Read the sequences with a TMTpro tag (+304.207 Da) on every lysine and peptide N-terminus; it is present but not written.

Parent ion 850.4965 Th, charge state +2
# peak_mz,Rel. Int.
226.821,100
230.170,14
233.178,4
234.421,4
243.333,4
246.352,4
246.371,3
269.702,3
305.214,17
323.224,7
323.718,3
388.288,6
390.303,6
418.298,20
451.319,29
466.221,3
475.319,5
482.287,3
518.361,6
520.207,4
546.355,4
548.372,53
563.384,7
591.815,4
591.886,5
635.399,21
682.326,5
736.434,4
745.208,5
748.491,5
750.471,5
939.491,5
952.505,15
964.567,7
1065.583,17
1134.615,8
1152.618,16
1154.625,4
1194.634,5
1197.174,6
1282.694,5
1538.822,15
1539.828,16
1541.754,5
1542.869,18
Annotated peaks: 451.319: y1 +K, 548.372: y2 +P, 635.399: y3 +S, 748.491: y4 +L, 964.567: y6 +DT, 1154.625: y7 +W(kyn), 1282.694: y9 +GA, 418.298: b1 +L, 475.319: b2 +G, 546.355: b3 +A, 736.434: b4 +W(kyn), 952.505: b6 +DT, 1065.583: b7 +L, 1152.618: b8 +S, 1134.615: b8-H2O, 390.303: a1, 518.361: a3, 305.214: intact tag
Top hit: LGAW(kyn)DTLSPK (0.90)
Chemical formula: C65[13C]14H128N14[15N]4O22; Calculated mass: 1698.9802 Da; Mass error: -1.0 ppm; Bonds covered: 8 of 9; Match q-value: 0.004; Neutral mass: 1698.978 Da

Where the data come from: Proteolytic enzyme: trypsin. Which instrument? Orbitrap Fusion Lumos.